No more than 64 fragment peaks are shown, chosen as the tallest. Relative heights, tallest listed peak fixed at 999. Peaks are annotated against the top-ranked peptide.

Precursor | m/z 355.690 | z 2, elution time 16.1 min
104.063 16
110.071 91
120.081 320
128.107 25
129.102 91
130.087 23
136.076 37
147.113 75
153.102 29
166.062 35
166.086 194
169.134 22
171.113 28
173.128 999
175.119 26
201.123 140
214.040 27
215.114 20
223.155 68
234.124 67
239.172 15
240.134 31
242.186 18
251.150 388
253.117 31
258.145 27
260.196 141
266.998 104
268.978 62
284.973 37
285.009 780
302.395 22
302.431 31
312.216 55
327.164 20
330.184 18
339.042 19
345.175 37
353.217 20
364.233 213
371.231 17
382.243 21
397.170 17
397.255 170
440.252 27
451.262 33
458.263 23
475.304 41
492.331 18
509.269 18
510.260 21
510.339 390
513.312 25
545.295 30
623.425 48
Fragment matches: none
Best candidate: unknown

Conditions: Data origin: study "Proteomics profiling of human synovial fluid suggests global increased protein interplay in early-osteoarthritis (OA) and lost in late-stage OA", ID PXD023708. This sample is of Homo sapiens origin. Sample conditions: material: synovial fluid; clinical group: knee osteoarthritis. Digest: trypsin. Note that the data were acquired on Q Exactive HF-X with HCD fragmentation.